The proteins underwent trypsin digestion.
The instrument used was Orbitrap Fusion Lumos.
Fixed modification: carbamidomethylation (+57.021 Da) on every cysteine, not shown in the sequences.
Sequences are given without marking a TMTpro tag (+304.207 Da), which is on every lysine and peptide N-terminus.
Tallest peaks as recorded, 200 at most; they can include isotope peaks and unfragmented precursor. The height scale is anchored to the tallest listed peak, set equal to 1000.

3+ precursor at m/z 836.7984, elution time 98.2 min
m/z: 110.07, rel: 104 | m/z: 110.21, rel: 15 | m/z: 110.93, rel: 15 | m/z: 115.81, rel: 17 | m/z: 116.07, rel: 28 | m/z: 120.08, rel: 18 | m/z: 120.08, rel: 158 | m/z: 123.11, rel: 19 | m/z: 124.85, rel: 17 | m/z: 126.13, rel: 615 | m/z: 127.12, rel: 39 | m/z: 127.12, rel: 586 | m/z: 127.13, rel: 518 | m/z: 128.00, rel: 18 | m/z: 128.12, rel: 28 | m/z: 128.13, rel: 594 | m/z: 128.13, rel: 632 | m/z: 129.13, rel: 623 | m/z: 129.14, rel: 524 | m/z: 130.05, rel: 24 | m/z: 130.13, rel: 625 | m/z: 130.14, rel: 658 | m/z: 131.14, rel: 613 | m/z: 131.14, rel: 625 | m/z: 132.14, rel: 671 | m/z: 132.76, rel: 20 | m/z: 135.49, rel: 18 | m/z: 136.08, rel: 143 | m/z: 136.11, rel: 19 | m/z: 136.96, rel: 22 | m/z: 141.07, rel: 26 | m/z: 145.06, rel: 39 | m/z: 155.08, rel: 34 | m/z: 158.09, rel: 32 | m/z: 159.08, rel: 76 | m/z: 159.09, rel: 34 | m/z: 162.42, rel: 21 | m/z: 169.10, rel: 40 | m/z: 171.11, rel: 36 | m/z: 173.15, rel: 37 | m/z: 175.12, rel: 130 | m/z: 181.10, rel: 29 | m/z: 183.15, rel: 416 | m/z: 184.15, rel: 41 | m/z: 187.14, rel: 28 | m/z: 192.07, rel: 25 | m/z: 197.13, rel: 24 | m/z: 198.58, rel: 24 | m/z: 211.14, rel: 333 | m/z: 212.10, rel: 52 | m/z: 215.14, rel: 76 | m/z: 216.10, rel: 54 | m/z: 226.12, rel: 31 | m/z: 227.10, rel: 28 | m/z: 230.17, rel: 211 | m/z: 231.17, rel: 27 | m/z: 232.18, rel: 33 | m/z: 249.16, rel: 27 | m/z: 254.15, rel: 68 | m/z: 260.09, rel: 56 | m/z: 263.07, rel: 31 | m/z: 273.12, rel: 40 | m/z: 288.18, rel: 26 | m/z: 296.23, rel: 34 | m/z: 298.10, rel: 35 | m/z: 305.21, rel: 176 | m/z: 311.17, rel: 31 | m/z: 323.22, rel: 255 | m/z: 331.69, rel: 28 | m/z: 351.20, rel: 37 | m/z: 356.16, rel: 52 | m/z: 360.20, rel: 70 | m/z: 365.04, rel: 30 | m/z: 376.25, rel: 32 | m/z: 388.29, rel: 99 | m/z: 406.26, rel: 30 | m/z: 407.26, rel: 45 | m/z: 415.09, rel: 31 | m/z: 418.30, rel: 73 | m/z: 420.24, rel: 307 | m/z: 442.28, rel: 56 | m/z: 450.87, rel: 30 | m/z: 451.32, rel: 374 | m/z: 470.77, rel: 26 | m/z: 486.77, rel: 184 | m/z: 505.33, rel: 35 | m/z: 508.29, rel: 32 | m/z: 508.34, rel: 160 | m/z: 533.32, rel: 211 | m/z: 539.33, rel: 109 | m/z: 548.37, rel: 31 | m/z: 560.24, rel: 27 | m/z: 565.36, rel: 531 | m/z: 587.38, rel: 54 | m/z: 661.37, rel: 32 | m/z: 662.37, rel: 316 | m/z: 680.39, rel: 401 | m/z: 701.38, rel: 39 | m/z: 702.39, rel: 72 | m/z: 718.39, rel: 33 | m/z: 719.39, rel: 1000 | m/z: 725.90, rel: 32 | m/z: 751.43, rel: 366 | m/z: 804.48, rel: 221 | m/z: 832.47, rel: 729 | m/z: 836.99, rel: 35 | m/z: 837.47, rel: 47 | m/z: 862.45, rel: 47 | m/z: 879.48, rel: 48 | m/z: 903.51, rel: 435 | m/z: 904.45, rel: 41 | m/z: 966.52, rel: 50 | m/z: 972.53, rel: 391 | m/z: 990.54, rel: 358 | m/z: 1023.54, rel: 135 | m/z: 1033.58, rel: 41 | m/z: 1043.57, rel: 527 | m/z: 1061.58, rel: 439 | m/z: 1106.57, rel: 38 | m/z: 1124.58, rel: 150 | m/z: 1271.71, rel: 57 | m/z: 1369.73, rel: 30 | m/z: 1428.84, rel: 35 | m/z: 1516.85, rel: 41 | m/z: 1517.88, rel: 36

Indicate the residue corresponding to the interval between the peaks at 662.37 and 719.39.
For a gap of 57.02, the match is glycine (G), with residue mass 57.02.

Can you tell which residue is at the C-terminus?
Lysine [K].

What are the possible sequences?
DLEGLASAPIITGSQADGGK
ID confidence: 99%

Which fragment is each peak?
451.32	y1
508.34	y2
565.36	y3
680.39	y4
751.43	y5
879.48	y6
966.52	y7
1023.54	y8
1124.58	y9
420.24	b1
533.32	b2
662.37	b3
719.39	b4
832.47	b5
903.51	b6
990.54	b7
1061.58	b8
1271.71	b10
862.45	y6-17
1106.57	y9-18
701.38	b4-18
972.53	b7-18
1043.57	b8-18
505.33	a2
804.48	a5
1033.58	a8
141.07	internal AS-18
145.06	internal GS
159.08	internal AS
169.10	internal AP
171.11	internal GL
183.15	internal PI-28
187.14	internal IT-28
197.13	internal IT-18
211.14	internal PI
215.14	internal IT
216.10	internal SQ
273.12	internal GSQ
305.21	tag ion
126.13	reporter ion
127.12	reporter ion
127.12	reporter ion
127.13	reporter ion
128.12	reporter ion
128.13	reporter ion
128.13	reporter ion
129.13	reporter ion
129.14	reporter ion
130.13	reporter ion
130.14	reporter ion
131.14	reporter ion
131.14	reporter ion
132.14	reporter ion
184.15	internal PI-28 13C

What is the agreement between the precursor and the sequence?
The calculated m/z comes out at 836.7982, for an error of +0.2 ppm.

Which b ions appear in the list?
b1, b2, b3, b4, b5, b6, b7, b8 and b10.

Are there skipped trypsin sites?
There are none.

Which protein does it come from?
Mediator of DNA damage checkpoint protein 1 (Mdc1, Q5PSV9), residues 905 to 924.